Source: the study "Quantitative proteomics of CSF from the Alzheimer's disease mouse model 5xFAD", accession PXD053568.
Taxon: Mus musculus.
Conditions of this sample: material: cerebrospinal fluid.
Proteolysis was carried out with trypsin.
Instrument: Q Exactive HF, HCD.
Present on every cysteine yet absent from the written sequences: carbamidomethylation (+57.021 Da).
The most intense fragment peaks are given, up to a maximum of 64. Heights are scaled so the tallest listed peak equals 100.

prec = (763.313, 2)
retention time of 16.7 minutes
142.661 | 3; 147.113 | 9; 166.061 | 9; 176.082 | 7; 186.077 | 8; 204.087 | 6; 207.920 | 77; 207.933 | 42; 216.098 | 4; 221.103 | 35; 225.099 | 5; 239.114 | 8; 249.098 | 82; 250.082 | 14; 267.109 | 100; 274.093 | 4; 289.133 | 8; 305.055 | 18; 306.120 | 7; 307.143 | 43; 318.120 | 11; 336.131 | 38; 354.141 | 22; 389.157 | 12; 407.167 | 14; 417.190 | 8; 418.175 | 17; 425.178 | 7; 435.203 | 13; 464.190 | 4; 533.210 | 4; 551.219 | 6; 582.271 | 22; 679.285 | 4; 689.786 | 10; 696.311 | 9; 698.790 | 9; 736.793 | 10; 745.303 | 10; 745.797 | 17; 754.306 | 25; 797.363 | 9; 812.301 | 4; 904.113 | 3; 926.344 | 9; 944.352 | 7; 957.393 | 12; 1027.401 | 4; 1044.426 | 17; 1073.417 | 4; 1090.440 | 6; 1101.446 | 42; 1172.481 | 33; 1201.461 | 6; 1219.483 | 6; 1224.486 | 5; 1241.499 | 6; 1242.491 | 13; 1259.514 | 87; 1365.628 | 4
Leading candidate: EHSAGSCTNFQCK (secure, 99%)
PTMs: only the fixed ones
Molecular formula: C60H92N20O23S2
Theoretical neutral mass: 1524.6086 Da
Source protein: SPARC-like protein 1 (Sparcl1, P70663)
Protein positions: 413-425
Taxon: Mus musculus
Observed mass: 1524.611 Da
Peak labels: 147.113 -> y1, 216.098 -> int(TN), 225.099 -> int(HS), 239.114 -> a2, 249.098 -> b2-H2O, 267.109 -> b2, 289.133 -> y2-H2O, 307.143 -> y2, 336.131 -> b3-H2O, 354.141 -> b3, 407.167 -> b4-H2O, 417.190 -> y3-H2O, 418.175 -> y3-NH3, 425.178 -> b4, 435.203 -> y3, 464.190 -> b5-H2O, 582.271 -> y4, 679.285 -> y5-NH3, 689.786 -> y12-H2O(2+), 696.311 -> y5, 698.790 -> y12(2+), 754.306 -> p-H2O(2+), 797.363 -> y6, 812.301 -> b8-H2O, 926.344 -> b9-H2O, 944.352 -> b9, 957.393 -> y7, 1027.401 -> y8-NH3, 1044.426 -> y8, 1073.417 -> b10-H2O, 1101.446 -> y9, 1172.481 -> y10, 1201.461 -> b11-H2O, 1219.483 -> b11, 1241.499 -> y11-H2O, 1242.491 -> y11-NH3, 1259.514 -> y11